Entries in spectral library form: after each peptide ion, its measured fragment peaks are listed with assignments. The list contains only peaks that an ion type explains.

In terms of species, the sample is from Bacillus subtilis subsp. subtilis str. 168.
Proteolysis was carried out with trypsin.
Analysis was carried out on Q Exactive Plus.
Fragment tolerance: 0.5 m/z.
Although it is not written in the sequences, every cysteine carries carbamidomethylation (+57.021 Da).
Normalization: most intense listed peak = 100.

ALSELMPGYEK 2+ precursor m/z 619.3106
	'185.02': 3 = b2+
	'254.26': 2 = b3-H2O+
	'258.16': 3 = y2-H2O+
	'272.22': 4 = b3+
	'276.10': 3 = y2+
	'383.06': 11 = b4-H2O+
	'401.30': 7 = b4+
	'496.26': 19 = y4+ or b5-H2O+
	'514.08': 32 = b5+
	'518.40': 29 = y9-H2O++
	'527.20': 15 = y9++
	'593.42': 100 = y5+
	'627.43': 19 = b6-H2O+
	'645.24': 32 = b6+
	'646.27': 2 = b6+ isotope
	'724.30': 86 = y6+
	'725.48': 2 = y6+ isotope
	'742.28': 2 = b7+
	'837.50': 35 = y7+
	'944.46': 2 = b9-H2O+
	'962.40': 10 = b9+
	'966.41': 10 = y8+
	'1035.56': 3 = y9-H2O+
	'1053.43': 38 = y9+
	'1091.45': 4 = b10+
Match confidence: 99%

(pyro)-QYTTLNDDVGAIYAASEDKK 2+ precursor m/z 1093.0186
	'459.28': 39 = b4-H2O+
	'460.31': 10 = b4-H2O+ isotope
	'477.21': 13 = b4+
	'572.24': 43 = b5-H2O+
	'590.08': 28 = b5+
	'606.42': 32 = y5+
	'607.41': 7 = y5+ isotope
	'677.48': 24 = y6+
	'684.05': 7 = y13++
	'748.47': 41 = y7+
	'749.38': 9 = y7+ isotope
	'798.79': 6 = y15++
	'819.45': 8 = b7+
	'855.10': 14 = y16++
	'911.45': 91 = y8+
	'912.51': 35 = y8+ isotope
	'916.33': 12 = b8-H2O+
	'1015.32': 13 = b9-H2O+
	'1024.54': 36 = y9+
	'1025.63': 20 = y9+ isotope
	'1033.23': 20 = b9+
	'1034.34': 11 = b9+ isotope
	'1134.61': 13 = y11-H2O+
	'1143.44': 14 = b11-H2O+
	'1144.39': 12 = b11-H2O+ isotope
	'1152.55': 100 = y11+
	'1153.65': 47 = y11+ isotope
	'1251.61': 99 = y12+
	'1252.64': 26 = y12+ isotope
	'1366.72': 72 = y13+
	'1367.85': 12 = y13+ isotope
	'1437.49': 10 = b13+
	'1481.67': 28 = y14+
	'1482.83': 12 = y14+ isotope
	'1577.64': 6 = y15-H2O+
	'1578.63': 11 = y15-NH3+
	'1595.80': 52 = y15+
	'1596.85': 25 = y15+ isotope
Match confidence: 99%

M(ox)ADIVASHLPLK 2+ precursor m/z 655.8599
	'219.08': 16 = b2+
	'260.28': 5 = y2+
	'316.13': 6 = b3-H2O+
	'334.10': 34 = b3+
	'357.32': 58 = y3+
	'383.27': 4 = y7++
	'447.12': 22 = b4+
	'448.27': 8 = b4+ isotope
	'470.33': 23 = y4+
	'471.48': 6 = y4+ isotope
	'546.14': 8 = b5+
	'607.38': 14 = y5+
	'694.39': 21 = y6+
	'695.47': 8 = y6+ isotope
	'704.25': 4 = b7+
	'765.40': 100 = y7+
	'766.46': 29 = y7+ isotope
	'823.37': 6 = b8-H2O+
	'841.35': 14 = b8+
	'842.49': 6 = b8+ isotope
	'864.48': 91 = y8+
	'865.54': 25 = y8+ isotope
	'936.57': 4 = b9-H2O+
	'954.44': 58 = b9+
	'955.48': 23 = b9+ isotope
	'977.66': 32 = y9+
	'978.61': 17 = y9+ isotope
	'1092.51': 21 = y10+
	'1093.58': 9 = y10+ isotope
	'1164.43': 17 = b11+
	'1165.45': 4 = b11+ isotope
Match confidence: 99%

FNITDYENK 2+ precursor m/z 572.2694
	'234.11': 2 = a2+
	'245.24': 6 = b2-NH3+
	'261.18': 10 = y2+
	'262.17': 53 = b2+
	'357.14': 4 = b3-H2O+
	'358.23': 5 = b3-NH3+
	'375.09': 12 = b3+
	'390.33': 6 = y3+
	'459.18': 8 = b4-NH3+
	'476.40': 5 = b4+
	'591.39': 2 = b5+
	'668.33': 37 = y5+
	'669.33': 6 = y5+ isotope
	'736.43': 4 = b6-H2O+
	'754.46': 3 = b6+
	'769.37': 100 = y6+
	'770.41': 19 = y6+ isotope
	'864.52': 4 = y7-H2O+
	'866.36': 5 = b7-NH3+
	'882.45': 58 = y7+
	'883.42': 15 = b7+
	'996.63': 5 = y8+
	'997.69': 2 = y8+ isotope
Match confidence: 99%